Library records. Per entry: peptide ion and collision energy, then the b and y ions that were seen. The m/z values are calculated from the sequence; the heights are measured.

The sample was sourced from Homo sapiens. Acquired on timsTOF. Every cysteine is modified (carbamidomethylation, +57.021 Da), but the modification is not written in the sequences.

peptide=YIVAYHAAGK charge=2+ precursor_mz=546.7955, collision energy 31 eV
275.171 19 y3
277.155 23 b2
346.208 5 y4
376.223 23 b3
447.260 47 b4
483.267 51 y5
646.331 34 y6
717.368 70 y7
747.382 21 b6
816.436 100 y8
818.420 44 b7
889.457 27 b8
929.520 37 y9

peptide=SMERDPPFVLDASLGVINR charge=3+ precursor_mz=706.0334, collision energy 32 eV
558.336 52 y5
644.306 89 b11²⁺
671.420 100 y6
716.303 65 b6
829.489 57 y8
944.516 73 y9
960.424 72 b8
1057.600 24 y10
1059.493 45 b9

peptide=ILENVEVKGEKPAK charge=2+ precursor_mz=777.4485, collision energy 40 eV
315.203 73 y3
356.218 27 b3
470.261 46 b4
569.329 100 b5
629.362 9 y6
698.372 54 b6
757.457 44 y7
797.440 14 b7
856.525 53 y8
982.557 24 b9
985.568 30 y9
1084.636 6 y10
1239.694 11 b11
1327.722 35 y12

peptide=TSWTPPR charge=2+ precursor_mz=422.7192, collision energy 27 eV
272.172 37 y2
369.224 100 y3
375.166 33 b3
470.272 38 y4
656.352 40 y5
743.383 20 y6

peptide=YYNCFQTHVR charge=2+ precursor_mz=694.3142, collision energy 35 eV
327.134 52 b2
411.246 22 y3
512.294 73 y4
601.208 38 b4
640.353 100 y5
787.421 35 y6
947.452 65 y7
1061.495 26 y8

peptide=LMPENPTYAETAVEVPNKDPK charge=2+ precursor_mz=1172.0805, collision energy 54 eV
244.166 100 y2
585.270 63 b5
682.323 67 b6
698.383 70 y6
797.452 50 y7
1096.600 17 y10
1146.514 37 b10

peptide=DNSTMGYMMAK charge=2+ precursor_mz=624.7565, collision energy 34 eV
218.150 5 y2
230.077 10 b2
317.109 3 b3
349.190 18 y3
418.157 6 b4
480.231 32 y4
549.197 3 b5
606.219 4 b6
643.294 20 y5
700.316 100 y6
769.282 3 b7
831.356 78 y7
900.323 3 b8
932.404 21 y8
1019.436 30 y9
1133.479 3 y10

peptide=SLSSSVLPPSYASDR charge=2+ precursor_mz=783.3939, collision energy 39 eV
288.155 38 b3
375.187 8 b4
561.288 42 b6
611.278 33 y5
674.372 26 b7
698.310 25 y6
795.363 40 y7
892.416 100 y8
1005.500 30 y9
1104.568 37 y10
1191.600 29 y11

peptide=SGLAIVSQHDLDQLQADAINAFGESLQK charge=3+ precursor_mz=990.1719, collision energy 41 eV
275.171 48 y2
442.266 90 b5
475.287 29 y4
541.334 78 b6
661.352 32 y6
739.386 18 b14²⁺
746.376 100 y14²⁺
803.415 94 b15²⁺
808.420 26 y7
838.934 46 b16²⁺
879.457 26 y8
896.447 53 b17²⁺
931.966 42 b18²⁺
993.500 66 y9
1081.048 48 b21²⁺
1106.584 16 y10
1177.621 47 y11
1264.125 22 y23²⁺
1292.648 21 y12
1364.680 8 b13
1477.765 8 b14

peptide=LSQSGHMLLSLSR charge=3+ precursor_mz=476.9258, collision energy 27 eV
371.171 78 b7²⁺
462.267 100 y4
575.351 64 y5
688.435 25 y6
819.476 43 y7

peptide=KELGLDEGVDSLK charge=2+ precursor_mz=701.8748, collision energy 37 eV
258.145 53 b2
347.229 61 y3
371.229 100 b3
428.250 45 b4
541.334 60 b5
561.324 73 y5
618.346 76 y6
656.361 58 b6
747.388 42 y7
785.404 47 b7
842.425 44 b8
862.415 26 y8
941.494 48 b9
975.499 57 y9
1032.521 26 y10
1056.521 37 b10
1143.553 7 b11
1145.605 72 y11
1256.637 48 b12
1274.647 52 y12

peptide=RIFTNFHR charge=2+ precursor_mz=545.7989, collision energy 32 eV
312.178 41 y2
417.261 49 b3
459.246 42 y3
518.309 69 b4
573.289 51 y4
632.352 37 b5
674.337 61 y5
779.420 75 b6
821.405 46 y6
916.479 97 b7
934.489 100 y7